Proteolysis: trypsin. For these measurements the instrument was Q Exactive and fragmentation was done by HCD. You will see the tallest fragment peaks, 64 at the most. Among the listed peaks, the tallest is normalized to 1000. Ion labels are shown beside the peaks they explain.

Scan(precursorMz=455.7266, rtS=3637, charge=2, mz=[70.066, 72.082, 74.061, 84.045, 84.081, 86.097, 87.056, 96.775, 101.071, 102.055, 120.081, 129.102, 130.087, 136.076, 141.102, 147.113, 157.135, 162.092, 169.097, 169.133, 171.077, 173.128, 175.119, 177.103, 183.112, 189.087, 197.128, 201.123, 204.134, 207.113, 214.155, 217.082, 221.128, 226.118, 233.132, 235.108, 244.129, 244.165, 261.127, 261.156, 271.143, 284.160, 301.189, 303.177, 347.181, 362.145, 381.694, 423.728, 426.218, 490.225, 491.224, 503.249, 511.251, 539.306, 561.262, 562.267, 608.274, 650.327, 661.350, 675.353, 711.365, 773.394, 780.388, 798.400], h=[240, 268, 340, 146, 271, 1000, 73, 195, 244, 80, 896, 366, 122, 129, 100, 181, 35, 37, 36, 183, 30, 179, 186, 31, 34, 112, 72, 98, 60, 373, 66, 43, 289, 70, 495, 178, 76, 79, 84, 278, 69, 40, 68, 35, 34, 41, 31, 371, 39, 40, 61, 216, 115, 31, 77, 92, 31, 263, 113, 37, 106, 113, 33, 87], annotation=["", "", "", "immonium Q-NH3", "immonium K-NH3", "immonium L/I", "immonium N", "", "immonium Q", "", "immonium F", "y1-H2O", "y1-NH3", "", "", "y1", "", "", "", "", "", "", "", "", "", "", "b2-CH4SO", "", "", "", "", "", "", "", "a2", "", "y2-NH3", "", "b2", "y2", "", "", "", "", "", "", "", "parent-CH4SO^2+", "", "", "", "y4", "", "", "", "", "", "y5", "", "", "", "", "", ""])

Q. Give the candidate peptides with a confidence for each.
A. M[Oxidation]LFNQNK 0.95

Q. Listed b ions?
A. b2.

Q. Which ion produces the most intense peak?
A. m/z 86.097: immonium L/I, the immonium ion of leucine or isoleucine.

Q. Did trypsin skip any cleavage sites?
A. No missed cleavages.